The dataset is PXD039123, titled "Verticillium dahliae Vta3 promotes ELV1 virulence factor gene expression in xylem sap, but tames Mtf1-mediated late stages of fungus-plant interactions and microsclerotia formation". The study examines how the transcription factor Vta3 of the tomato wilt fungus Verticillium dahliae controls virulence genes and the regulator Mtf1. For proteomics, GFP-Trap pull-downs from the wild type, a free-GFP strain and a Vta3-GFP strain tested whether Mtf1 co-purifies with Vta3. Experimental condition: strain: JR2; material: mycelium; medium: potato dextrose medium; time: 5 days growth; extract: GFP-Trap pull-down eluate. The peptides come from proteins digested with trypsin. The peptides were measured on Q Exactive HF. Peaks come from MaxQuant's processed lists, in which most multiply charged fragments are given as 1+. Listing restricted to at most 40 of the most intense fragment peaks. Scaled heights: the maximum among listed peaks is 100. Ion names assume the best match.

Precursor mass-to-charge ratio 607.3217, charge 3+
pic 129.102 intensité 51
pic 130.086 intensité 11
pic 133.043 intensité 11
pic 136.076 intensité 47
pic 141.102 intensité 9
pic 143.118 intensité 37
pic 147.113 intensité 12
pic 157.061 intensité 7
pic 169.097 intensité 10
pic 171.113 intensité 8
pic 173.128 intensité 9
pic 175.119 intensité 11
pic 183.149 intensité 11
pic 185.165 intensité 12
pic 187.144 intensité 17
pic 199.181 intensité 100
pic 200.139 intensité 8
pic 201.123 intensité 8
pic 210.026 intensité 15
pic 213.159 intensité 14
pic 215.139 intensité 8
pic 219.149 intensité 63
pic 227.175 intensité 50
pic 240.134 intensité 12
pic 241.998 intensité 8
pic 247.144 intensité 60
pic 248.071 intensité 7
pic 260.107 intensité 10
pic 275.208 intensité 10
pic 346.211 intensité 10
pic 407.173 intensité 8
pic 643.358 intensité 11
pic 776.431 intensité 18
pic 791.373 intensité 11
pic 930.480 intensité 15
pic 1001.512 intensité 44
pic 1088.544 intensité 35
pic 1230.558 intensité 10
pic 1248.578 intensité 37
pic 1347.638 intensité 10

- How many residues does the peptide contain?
  It has 15 residues.

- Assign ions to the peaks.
  y1 +K 147.113 | y2 +K 275.208 | y6 791.373 | y8 +PI 1001.512 | y9 +S 1088.544 | y10 +C(cam) 1248.578 | y11 +V 1347.638 | b2 +II 227.175 | y1-18 129.102 | y1-17 130.086 | y10-18 1230.558 | a2 199.181 | int. VFV 346.211 | int. FVC(cam) 407.173 | immonium C(cam) 133.043

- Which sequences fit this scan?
  IIVFVC(cam)SPIEEEEKK, secure

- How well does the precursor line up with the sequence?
  The error is -0.3 ppm relative to the theoretical m/z of 607.3219.

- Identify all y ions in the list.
  y1, y2, y6, y8, y9, y10 and y11.